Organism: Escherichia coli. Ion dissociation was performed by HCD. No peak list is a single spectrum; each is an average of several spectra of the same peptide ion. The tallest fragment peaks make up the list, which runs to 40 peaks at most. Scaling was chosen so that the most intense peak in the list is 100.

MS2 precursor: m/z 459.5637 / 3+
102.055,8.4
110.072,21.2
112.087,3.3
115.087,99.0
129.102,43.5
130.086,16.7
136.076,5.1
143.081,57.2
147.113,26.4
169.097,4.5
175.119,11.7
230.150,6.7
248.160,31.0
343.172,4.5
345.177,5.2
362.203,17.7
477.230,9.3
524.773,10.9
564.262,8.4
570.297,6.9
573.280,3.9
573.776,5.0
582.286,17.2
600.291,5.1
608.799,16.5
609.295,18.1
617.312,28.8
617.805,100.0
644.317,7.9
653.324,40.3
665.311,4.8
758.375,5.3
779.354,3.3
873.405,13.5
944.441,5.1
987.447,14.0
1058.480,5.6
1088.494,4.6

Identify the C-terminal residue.
The residue is lysine (K).

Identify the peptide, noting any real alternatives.
AAADRLNTSN[Deamidated]NTK (highly likely) / AAADRLNTSNN[Deamidated]TK (less likely)

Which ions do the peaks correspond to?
{"y11 2+": 617.805, "a2": 115.087, "b2": 143.081, "y1-H2O": 129.102, "y12 2+": 653.324, "y2": 248.160, "y1": 147.113, "y11-NH3 2+": 609.295, "y3": 362.203, "y10 2+": 582.286, "y1-NH3": 130.086, "y11-H2O 2+": 608.799, "y9 2+": 524.773, "y4": 477.230, "y5": 564.262, "y12-H2O 2+": 644.317, "y2-H2O": 230.150, "y3-NH3": 345.177, "y10-NH3 2+": 573.776, "y6": 665.311, "ADR internal": 343.172, "y10-H2O 2+": 573.280, "y7": 779.354, "immonium R-NH3": 112.087}